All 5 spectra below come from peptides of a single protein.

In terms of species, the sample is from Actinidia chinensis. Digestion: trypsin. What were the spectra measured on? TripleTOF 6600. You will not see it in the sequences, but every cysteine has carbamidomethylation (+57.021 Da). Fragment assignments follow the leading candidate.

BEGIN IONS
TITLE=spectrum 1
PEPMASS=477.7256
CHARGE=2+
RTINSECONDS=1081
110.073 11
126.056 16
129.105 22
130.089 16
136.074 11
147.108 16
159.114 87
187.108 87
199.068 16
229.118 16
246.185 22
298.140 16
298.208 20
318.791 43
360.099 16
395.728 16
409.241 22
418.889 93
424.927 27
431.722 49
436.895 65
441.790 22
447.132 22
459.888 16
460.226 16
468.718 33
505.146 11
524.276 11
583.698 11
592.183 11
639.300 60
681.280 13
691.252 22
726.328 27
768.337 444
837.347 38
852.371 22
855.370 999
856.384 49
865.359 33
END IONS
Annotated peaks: {"y2": 246.185, "y3": 409.241, "y4": 524.276, "y5": 639.300, "y6": 768.337, "y7": 855.370, "b2": 187.108, "y7-H2O": 837.347, "b3-H2O": 298.140, "b6-H2O": 691.252, "a2": 159.114, "prec-H2O(2+)": 468.718, "immonium Y": 136.074}
Possible sequences:
* VSEDDYVK (confident)

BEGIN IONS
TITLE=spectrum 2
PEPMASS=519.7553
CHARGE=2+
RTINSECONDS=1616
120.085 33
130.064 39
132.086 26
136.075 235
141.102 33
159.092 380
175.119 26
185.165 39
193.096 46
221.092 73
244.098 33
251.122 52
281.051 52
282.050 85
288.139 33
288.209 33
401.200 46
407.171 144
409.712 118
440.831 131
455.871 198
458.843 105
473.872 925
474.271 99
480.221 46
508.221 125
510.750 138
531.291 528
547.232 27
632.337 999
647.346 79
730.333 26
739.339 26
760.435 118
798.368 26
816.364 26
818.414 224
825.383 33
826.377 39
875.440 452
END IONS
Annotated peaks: {"y1": 175.119, "y4": 474.271, "y5": 531.291, "y6": 632.337, "y7": 818.414, "y7(2+)": 409.712, "y8": 875.440, "b2": 221.092, "b3": 407.171, "b4": 508.221, "y7-NH3(2+)": 401.200, "b5-H2O": 547.232, "a2": 193.096, "a4": 480.221, "prec-H2O(2+)": 510.750, "immonium Y": 136.075, "immonium W": 159.092}
Possible sequences:
* YGWTGGEIR (confident)

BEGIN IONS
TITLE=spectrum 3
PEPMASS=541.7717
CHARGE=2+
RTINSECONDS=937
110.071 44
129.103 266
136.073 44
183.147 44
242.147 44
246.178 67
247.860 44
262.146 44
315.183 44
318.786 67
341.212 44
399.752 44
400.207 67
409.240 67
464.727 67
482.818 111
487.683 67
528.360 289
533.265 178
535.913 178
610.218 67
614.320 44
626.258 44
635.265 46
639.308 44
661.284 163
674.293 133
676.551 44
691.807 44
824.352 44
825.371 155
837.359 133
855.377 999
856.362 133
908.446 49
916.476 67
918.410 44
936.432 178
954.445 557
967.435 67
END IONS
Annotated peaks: {"y2": 246.178, "y3": 409.240, "y5": 639.308, "y7": 855.377, "y8": 954.445, "b6": 674.293, "b7": 837.359, "b8": 936.432, "y1-H2O": 129.103, "b8-H2O": 918.410, "prec-NH3(2+)": 533.265}
Possible sequences:
* KVSEDDYVK (confident)

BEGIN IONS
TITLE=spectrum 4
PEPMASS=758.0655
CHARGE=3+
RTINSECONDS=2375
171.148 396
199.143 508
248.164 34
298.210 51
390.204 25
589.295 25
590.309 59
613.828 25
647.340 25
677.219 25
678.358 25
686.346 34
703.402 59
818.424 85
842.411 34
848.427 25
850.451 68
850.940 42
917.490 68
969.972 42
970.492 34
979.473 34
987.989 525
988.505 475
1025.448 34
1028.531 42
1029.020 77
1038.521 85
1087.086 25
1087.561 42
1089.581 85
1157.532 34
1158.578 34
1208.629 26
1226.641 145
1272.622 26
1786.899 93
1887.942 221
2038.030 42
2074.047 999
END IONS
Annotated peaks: {"y2": 248.164, "y5": 590.309, "y6": 703.402, "y7": 818.424, "y8": 917.490, "y10": 1089.581, "y11": 1226.641, "y11(2+)": 613.828, "y15(2+)": 850.451, "y16": 1786.899, "y17": 1887.942, "y18(2+)": 987.989, "y19": 2074.047, "b2": 199.143, "b3": 298.210, "b13(2+)": 678.358, "y11-H2O": 1208.629, "y18-NH3(2+)": 979.473, "y19-NH3(2+)": 1029.020, "b10-H2O": 1028.531, "a2": 171.148}
Possible sequences:
* VVVSTSCSLLHTAVDLVNETK (confident)

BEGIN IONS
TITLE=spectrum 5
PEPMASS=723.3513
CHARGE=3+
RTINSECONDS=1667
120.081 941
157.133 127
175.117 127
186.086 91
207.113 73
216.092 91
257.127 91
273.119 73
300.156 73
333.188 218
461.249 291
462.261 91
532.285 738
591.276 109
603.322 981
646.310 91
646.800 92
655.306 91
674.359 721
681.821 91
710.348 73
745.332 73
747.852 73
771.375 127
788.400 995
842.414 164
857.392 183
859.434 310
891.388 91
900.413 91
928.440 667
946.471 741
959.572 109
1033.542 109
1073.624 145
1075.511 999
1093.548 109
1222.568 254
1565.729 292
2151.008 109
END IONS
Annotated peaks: {"y1": 175.117, "y3": 333.188, "y4": 461.249, "y5": 532.285, "y6": 603.322, "y7": 674.359, "y8": 788.400, "y9": 859.434, "y10": 946.471, "y11": 1093.548, "y16(2+)": 842.414, "b3": 300.156, "b8": 857.392, "b9": 928.440, "b10": 1075.511, "b11": 1222.568, "b12(2+)": 655.306, "b14(2+)": 747.852, "b15": 1565.729, "y8-NH3": 771.375, "b7-H2O": 710.348, "b12-H2O(2+)": 646.310, "b12-NH3(2+)": 646.800, "b13-H2O(2+)": 681.821, "a2": 157.133, "int(GQ)": 186.086, "int(SAN)": 273.119, "immonium F": 120.081}
Possible sequences:
* ALDGQKDEAFFSANAAAQASR (confident)

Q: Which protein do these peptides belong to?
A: 5-methyltetrahydropteroyltriglutamate--homocysteine S-methyltransferase (CEY00_Acc16978, A0A2R6RA01).

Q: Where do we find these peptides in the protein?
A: YGWTGGEIR (82-90), VVVSTSCSLLHTAVDLVNETK (322-342), ALDGQKDEAFFSANAAAQASR (367-387), KVSEDDYVK (457-465), VSEDDYVK (458-465).

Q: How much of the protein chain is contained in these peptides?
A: 60 of 765 residues (8%).